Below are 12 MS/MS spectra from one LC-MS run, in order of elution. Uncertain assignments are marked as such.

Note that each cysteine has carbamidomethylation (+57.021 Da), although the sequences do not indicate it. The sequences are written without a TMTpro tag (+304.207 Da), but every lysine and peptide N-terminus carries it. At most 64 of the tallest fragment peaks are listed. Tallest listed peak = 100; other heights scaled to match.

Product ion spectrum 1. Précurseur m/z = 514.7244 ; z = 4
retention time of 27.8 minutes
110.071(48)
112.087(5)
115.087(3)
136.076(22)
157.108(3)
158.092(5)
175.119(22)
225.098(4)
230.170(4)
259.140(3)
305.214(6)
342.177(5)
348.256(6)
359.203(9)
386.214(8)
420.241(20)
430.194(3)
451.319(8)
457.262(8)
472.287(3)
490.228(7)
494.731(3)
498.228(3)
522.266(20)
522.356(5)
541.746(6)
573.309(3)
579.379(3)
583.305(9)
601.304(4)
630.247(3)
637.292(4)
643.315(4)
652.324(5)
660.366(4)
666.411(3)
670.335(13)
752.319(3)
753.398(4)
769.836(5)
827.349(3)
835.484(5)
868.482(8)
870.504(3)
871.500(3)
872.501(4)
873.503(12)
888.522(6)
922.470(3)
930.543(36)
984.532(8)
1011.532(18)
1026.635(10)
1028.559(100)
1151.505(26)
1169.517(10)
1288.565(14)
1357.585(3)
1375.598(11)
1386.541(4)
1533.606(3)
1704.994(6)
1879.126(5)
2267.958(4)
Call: DYSHS[+79.9663]SSRDDYPSR - fairly confident, 90%
Assignments: {"110.071": "imm H", "1151.505": "y10-H3PO4", "136.076": "imm Y", "175.119": "y1", "522.266": "y4", "420.241": "b1", "1288.565": "y11-H3PO4", "670.335": "b3", "1375.598": "y12-H3PO4", "583.305": "b2", "359.203": "y3", "490.228": "precursor-H3PO4 4+", "541.746": "y9 2+", "305.214": "intact tag", "112.087": "imm R-NH3", "652.324": "b3-H2O", "769.836": "y13-H3PO4 2+", "158.092": "y1-NH3", "342.177": "y3-NH3", "1386.541": "y11", "637.292": "y5", "225.098": "int(SH)", "752.319": "y6", "157.108": "y1-H2O", "498.228": "y8 2+"}

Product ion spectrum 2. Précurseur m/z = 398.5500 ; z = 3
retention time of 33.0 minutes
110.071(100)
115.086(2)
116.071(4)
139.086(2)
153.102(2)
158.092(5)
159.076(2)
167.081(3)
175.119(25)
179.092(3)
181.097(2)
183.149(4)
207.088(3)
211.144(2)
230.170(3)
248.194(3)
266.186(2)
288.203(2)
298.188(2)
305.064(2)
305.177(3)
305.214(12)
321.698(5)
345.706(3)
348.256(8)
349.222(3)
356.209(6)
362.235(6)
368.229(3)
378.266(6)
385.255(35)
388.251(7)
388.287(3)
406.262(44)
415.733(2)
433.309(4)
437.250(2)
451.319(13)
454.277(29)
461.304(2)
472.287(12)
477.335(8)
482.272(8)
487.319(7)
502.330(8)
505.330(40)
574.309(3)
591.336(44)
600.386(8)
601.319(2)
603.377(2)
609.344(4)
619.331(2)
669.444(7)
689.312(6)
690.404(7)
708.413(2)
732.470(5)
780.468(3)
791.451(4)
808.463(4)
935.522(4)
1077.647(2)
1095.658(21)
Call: TVHS[+79.9663]PIR - confident, 99%
Assignments: {"110.071": "imm H", "591.336": "y5-H3PO4", "406.262": "b1", "505.330": "b2", "385.255": "y3", "454.277": "y4-H3PO4", "175.119": "y1", "305.214": "intact tag", "477.335": "a2", "690.404": "y6-H3PO4", "487.319": "b2-H2O", "356.209": "b4-H3PO4 2+", "378.266": "a1", "689.312": "y5", "321.698": "b3 2+", "158.092": "y1-NH3", "183.149": "int(PI-CO)", "808.463": "b5-H3PO4", "368.229": "y3-NH3", "345.706": "y6-H3PO4 2+", "305.064": "int(HS[+79.9663])", "288.203": "y2", "211.144": "int(PI)"}

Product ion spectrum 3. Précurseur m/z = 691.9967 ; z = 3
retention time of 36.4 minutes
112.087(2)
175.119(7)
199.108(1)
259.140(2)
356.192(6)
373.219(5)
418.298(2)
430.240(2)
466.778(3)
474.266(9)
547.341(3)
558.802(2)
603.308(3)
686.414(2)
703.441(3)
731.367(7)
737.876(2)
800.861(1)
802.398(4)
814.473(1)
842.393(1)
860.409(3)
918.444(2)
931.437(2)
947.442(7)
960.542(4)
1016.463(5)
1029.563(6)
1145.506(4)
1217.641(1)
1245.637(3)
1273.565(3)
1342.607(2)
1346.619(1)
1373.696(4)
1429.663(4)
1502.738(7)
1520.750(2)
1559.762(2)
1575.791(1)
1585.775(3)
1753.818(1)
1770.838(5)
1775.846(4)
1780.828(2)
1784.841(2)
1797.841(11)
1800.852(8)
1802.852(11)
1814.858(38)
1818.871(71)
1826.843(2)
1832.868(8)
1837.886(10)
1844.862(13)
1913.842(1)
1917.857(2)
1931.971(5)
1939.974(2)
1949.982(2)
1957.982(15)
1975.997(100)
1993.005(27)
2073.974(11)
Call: IERQES[+79.9663]SEQETPTR - fairly confident, 95%
Assignments: {"2073.974": "precursor", "474.266": "y4", "1502.738": "b10-H3PO4", "175.119": "y1", "947.442": "y8", "731.367": "y6", "1029.563": "b6-H3PO4", "356.192": "y3-NH3", "373.219": "y3", "1016.463": "y9-H3PO4", "802.398": "b11-H3PO4 2+", "1373.696": "b9-H3PO4", "960.542": "b5", "1145.506": "y10-H3PO4", "1429.663": "y12-H3PO4", "703.441": "b3", "860.409": "y7", "1245.637": "b8-H3PO4", "603.308": "y5", "1273.565": "y11-H3PO4", "547.341": "b2", "418.298": "b1", "686.414": "b3-NH3", "558.802": "b7-H3PO4 2+", "259.140": "y2-NH3", "112.087": "imm R-NH3", "800.861": "b10 2+", "814.473": "b4-NH3", "842.393": "y7-H2O"}

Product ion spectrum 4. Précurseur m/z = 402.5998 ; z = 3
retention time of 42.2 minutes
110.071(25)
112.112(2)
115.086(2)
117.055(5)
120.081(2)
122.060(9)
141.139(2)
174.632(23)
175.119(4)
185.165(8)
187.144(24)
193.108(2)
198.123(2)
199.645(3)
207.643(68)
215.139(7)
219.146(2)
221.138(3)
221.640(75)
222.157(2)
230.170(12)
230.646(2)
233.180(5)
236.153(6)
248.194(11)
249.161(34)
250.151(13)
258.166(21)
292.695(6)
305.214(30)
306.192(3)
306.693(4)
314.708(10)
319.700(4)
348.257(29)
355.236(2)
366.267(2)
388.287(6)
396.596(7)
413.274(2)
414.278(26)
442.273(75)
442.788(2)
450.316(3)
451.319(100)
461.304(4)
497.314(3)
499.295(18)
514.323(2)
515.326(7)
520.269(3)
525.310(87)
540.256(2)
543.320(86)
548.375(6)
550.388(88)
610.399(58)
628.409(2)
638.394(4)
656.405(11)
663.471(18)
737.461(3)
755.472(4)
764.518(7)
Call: HLLIIHR - doubtful, 25% / something else - leaning, 75%
Assignments: {"442.273": "b1", "221.640": "b1 2+", "305.214": "intact tag", "414.278": "a1", "110.071": "imm H", "764.518": "y6", "396.596": "precursor-H2O 3+", "175.119": "y1"}

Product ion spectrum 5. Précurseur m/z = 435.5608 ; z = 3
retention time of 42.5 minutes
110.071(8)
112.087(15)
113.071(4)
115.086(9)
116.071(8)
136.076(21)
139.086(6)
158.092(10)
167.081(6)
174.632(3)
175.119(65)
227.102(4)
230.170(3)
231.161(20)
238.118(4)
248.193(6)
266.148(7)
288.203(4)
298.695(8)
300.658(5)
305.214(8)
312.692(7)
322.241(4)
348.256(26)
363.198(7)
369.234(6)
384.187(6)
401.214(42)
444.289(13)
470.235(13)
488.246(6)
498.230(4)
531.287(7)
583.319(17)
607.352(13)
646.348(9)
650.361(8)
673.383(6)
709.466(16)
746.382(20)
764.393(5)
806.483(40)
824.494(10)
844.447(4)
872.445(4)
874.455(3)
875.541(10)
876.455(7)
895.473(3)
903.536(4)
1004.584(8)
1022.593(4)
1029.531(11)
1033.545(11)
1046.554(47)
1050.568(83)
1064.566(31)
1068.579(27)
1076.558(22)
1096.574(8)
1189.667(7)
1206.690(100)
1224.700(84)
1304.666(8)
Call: RYLS[+79.9663]PER - confident, 99%
Assignments: {"175.119": "y1", "401.214": "y3", "806.483": "b4-H3PO4", "136.076": "imm Y", "231.161": "b1 2+", "746.382": "y6-H3PO4", "583.319": "y5-H3PO4", "709.466": "a3", "112.087": "imm R-NH3", "607.352": "b2-NH3", "470.235": "y4-H3PO4", "158.092": "y1-NH3", "305.214": "intact tag", "1304.666": "precursor", "312.692": "b2 2+", "369.234": "b3 2+", "384.187": "y3-NH3", "903.536": "b5-H3PO4"}

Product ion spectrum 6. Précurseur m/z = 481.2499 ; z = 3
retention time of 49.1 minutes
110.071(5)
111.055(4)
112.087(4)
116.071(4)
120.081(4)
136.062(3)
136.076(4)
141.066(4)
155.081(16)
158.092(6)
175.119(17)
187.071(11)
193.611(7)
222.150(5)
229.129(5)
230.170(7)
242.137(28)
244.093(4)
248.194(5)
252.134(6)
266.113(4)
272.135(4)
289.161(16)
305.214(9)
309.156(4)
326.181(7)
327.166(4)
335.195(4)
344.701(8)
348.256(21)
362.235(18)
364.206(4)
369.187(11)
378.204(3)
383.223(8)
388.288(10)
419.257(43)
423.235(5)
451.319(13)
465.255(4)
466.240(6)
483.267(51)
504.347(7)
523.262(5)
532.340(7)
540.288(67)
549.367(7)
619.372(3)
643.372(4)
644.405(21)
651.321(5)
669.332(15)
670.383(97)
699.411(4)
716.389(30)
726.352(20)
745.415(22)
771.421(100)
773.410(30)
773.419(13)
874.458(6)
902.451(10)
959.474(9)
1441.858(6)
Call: EAPNQDPGGPR - fairly confident, 90%
Assignments: {"483.267": "y5", "716.389": "b4", "242.137": "y5 2+", "726.352": "y7", "175.119": "y1", "369.187": "y4-NH3", "305.214": "intact tag", "959.474": "b6", "193.611": "y4 2+", "466.240": "y5-NH3", "158.092": "y1-NH3", "112.087": "imm R-NH3", "309.156": "int(PGGP)"}

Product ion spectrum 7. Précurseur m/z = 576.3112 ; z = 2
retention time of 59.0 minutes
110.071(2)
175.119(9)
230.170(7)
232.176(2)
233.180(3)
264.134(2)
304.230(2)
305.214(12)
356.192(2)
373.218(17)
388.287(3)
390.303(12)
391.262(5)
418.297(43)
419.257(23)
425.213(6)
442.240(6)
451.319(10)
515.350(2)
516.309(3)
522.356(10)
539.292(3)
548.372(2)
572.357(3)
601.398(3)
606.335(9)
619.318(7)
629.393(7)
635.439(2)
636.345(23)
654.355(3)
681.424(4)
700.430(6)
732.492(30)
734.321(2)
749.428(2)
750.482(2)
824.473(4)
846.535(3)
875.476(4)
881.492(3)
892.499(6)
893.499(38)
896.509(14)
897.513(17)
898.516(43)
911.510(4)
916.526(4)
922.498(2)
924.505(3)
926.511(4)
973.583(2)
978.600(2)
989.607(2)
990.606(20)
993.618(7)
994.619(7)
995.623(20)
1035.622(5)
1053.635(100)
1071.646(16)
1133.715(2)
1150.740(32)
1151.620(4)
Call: LPPS[+79.9663]PTR - confident, 98%
Assignments: {"418.297": "b1", "636.345": "y6-H3PO4", "373.218": "y3", "305.214": "intact tag", "390.303": "a1", "175.119": "y1", "442.240": "y4-H3PO4", "681.424": "b4-H3PO4", "539.292": "y5-H3PO4", "734.321": "y6", "356.192": "y3-NH3", "515.350": "b2"}

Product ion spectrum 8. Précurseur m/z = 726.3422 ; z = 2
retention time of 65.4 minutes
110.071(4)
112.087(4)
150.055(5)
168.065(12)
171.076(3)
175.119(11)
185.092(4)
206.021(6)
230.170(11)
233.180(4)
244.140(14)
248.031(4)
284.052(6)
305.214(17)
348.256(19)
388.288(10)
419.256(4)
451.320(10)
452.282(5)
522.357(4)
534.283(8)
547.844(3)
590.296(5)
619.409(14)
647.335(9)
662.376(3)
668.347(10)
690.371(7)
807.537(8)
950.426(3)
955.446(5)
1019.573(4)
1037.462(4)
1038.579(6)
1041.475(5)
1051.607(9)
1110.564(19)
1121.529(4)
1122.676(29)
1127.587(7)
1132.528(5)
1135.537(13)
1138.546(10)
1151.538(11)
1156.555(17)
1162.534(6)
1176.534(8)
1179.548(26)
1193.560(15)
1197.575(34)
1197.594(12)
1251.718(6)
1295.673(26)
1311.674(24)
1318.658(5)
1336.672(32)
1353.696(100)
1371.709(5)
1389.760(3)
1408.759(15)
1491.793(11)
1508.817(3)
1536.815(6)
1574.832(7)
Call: FSWGGRDS[+79.9663]R - fairly confident, 90%
Assignments: {"1110.564": "b7", "305.214": "intact tag", "244.140": "y2-H3PO4", "175.119": "y1", "590.296": "b8-H3PO4 2+", "452.282": "b1", "112.087": "imm R-NH3"}

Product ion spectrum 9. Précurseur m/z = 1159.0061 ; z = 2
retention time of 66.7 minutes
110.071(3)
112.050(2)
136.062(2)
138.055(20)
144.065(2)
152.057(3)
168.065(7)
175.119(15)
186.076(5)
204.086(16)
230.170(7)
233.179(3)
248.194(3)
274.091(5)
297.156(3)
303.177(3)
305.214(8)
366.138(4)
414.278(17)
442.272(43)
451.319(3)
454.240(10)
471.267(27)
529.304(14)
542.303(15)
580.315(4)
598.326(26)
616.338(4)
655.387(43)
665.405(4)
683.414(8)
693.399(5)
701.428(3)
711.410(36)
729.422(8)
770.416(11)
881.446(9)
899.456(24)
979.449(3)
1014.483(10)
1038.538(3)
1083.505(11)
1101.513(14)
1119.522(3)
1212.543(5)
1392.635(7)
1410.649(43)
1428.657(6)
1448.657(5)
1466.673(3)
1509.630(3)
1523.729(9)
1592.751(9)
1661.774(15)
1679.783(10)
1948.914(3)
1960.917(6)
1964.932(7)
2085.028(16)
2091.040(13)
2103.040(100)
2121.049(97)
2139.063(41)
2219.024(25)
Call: HSS[+79.9663]LPTES[+79.9663]DEDIAPAQR - leaning, 70% / HSS[+79.9663]LPT[+79.9663]ESDEDIAPAQR - doubtful, 20% / HSSLPT[+79.9663]ES[+79.9663]DEDIAPAQR - doubtful, 10%
Positional isomers that this scan does not fully resolve.
Assignments for the leading candidate: {"1410.649": "y13-H3PO4", "442.272": "b1", "655.387": "y6", "711.410": "b4-H3PO4", "471.267": "y4", "598.326": "b3-H3PO4", "899.456": "y8", "414.278": "a1", "542.303": "y5", "175.119": "y1", "529.304": "b2", "1083.505": "y10-H3PO4", "770.416": "y7", "1014.483": "y9", "454.240": "y4-NH3", "881.446": "y8-H2O", "1523.729": "y14-H3PO4", "305.214": "intact tag", "1212.543": "y11-H3PO4", "297.156": "int(PAQ)", "303.177": "y2", "110.071": "imm H"}

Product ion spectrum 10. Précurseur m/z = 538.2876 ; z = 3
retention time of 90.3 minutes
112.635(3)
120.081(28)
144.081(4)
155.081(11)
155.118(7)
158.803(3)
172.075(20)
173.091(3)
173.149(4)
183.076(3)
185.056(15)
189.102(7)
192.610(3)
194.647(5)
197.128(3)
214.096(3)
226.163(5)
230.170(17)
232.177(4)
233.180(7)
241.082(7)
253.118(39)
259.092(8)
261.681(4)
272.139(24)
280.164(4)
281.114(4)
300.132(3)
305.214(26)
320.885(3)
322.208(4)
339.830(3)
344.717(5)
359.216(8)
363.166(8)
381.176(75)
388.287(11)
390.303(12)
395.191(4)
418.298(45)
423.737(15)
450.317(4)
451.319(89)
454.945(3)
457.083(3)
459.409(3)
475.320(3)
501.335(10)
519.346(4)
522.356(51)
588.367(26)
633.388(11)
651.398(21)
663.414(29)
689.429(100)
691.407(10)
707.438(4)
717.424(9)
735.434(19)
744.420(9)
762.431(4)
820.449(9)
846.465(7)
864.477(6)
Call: ITS[+79.9663]FEEAK - confident, 98%
Assignments: {"451.319": "y1", "522.356": "y2", "418.298": "b1", "120.081": "imm F", "588.367": "b3-H3PO4", "305.214": "intact tag", "651.398": "y3", "735.434": "b4-H3PO4", "390.303": "a1", "633.388": "y3-H2O", "501.335": "b2-H2O", "864.477": "b5-H3PO4", "226.163": "y1 2+", "762.431": "y4-H2O", "519.346": "b2", "261.681": "y2 2+"}

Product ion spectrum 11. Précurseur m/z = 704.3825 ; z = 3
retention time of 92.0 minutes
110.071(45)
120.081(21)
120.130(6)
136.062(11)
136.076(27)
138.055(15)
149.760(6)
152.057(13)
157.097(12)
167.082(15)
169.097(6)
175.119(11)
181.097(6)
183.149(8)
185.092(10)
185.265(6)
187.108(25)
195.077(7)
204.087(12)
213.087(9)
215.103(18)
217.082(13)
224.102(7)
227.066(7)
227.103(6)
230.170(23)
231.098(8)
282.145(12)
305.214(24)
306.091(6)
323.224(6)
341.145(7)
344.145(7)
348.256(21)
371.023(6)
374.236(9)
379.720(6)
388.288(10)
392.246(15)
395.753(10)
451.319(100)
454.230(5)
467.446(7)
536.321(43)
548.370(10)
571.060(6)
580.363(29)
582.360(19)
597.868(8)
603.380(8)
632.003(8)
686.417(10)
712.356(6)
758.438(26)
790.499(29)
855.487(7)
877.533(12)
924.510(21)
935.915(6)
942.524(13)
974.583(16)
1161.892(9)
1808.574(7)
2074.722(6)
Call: SPSLS[+79.9663]PSPPSPIEK - leaning, 80% / SPS[+79.9663]LSPSPPSPIEK - doubtful, 20%
Positional isomers that this scan does not fully resolve.
Assignments for the leading candidate: {"451.319": "y1", "536.321": "y7 2+", "580.363": "y2", "790.499": "y4", "758.438": "b5-H3PO4", "305.214": "intact tag", "974.583": "y6", "392.246": "b1", "942.524": "b7-H3PO4", "282.145": "int(PSP)", "877.533": "y5", "395.753": "y4 2+", "855.487": "b6-H3PO4"}

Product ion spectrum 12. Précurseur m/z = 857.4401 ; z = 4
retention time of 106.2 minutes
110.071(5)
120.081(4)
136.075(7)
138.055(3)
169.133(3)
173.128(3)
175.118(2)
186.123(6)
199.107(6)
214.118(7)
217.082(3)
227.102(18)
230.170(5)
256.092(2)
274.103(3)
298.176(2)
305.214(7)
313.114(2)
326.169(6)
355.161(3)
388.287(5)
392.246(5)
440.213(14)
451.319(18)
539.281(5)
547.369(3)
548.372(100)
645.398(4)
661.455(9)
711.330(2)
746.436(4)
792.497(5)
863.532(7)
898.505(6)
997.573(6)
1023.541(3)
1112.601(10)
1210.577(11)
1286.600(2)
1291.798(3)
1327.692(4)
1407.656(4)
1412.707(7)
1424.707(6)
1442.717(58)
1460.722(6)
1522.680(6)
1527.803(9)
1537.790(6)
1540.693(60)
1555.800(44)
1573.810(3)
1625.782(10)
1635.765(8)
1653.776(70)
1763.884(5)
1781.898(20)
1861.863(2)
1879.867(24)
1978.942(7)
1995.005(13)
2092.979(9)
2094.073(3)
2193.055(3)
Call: SPRPSS[+79.9663]VDSQDLPEVNVGDTVAMLPK - tentative, 55% / SPRPS[+79.9663]SVDSQDLPEVNVGDTVAMLPK - tentative, 45%
Positional isomers that this scan does not fully resolve.
Assignments for the leading candidate: {"548.372": "y2", "1653.776": "b12", "1540.693": "b11", "1442.717": "b11-H3PO4", "1555.800": "b12-H3PO4", "1879.867": "b14", "1781.898": "b14-H3PO4", "451.319": "y1", "227.102": "int(PE)", "440.213": "int(PEVN)", "1995.005": "b16-H3PO4", "1210.577": "b8", "1625.782": "a12", "1112.601": "b8-H3PO4", "661.455": "y3", "2092.979": "b16", "1635.765": "b12-H2O", "305.214": "intact tag", "1978.942": "b15", "863.532": "y5", "214.118": "int(VN)", "1522.680": "b11-H2O", "326.169": "int(DLP)", "186.123": "int(VN-CO)", "199.107": "int(PE-CO)", "997.573": "b7-H3PO4", "1460.722": "y24-H2O 2+", "898.505": "b6-H3PO4", "792.497": "y4", "392.246": "b1", "539.281": "int(PEVNV)", "1407.656": "b10-H2O", "645.398": "b3", "1327.692": "b10-H3PO4", "274.103": "int(GDT)", "217.082": "int(DT)", "2094.073": "b17-H3PO4", "256.092": "int(GDT-H2O)", "1861.863": "b14-H2O"}

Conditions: Derived from Rattus norvegicus. Experimental condition: material: hippocampus; time: aged (70 weeks old at start); extract: phosphopeptide enrichment; tmt mix: ethanol gavage and water gavage rats; fraction: 11. Digestion protease: trypsin. The data come from Q Exactive HF.